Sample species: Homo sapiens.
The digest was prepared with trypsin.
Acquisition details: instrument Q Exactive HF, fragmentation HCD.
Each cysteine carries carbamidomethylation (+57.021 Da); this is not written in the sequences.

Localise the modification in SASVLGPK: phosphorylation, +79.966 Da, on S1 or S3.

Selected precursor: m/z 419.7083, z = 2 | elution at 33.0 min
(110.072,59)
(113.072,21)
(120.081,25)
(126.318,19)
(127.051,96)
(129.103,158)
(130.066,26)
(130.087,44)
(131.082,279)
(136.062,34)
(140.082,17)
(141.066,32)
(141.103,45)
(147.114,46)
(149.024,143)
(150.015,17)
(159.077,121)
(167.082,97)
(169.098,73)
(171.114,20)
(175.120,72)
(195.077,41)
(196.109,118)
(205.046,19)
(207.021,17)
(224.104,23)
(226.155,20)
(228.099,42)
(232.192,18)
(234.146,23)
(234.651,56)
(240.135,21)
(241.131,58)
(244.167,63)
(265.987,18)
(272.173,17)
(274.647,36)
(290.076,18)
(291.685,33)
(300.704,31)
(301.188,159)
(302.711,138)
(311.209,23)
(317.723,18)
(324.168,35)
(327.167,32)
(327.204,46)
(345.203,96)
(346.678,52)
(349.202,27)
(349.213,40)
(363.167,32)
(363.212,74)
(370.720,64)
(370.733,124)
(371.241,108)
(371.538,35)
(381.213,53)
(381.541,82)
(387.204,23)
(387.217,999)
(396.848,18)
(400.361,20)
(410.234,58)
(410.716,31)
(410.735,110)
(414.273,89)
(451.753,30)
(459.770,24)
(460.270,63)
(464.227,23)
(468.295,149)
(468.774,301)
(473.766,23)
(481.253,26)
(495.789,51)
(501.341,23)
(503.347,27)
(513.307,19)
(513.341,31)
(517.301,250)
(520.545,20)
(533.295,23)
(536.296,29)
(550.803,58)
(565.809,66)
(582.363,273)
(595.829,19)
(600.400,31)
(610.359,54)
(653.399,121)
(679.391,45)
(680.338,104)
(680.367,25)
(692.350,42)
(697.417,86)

SAS[+79.9663]VLGPK, modified at S3. b2 at 159.077 and y6 at 680.338 will fit S3 but will not fit S1.

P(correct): 0.99
Fragment matches: y1-H2O at 129.103 | y1-NH3 at 130.087 | a2 at 131.082 | b2-H2O at 141.066 | y1 at 147.114 | b2 at 159.077 | y2-H2O at 226.155 | b3-H3PO4 at 228.099 | y2 at 244.167 | y6-H3PO4^2 at 291.685 | y3 at 301.188 | b4-H3PO4 at 327.167 | y7-H3PO4^2 at 327.204 | p-H3PO4^2 at 370.720 | y4 at 414.273 | y5 at 513.341 | y6-H3PO4 at 582.363 | y7-H3PO4 at 653.399 | y6 at 680.338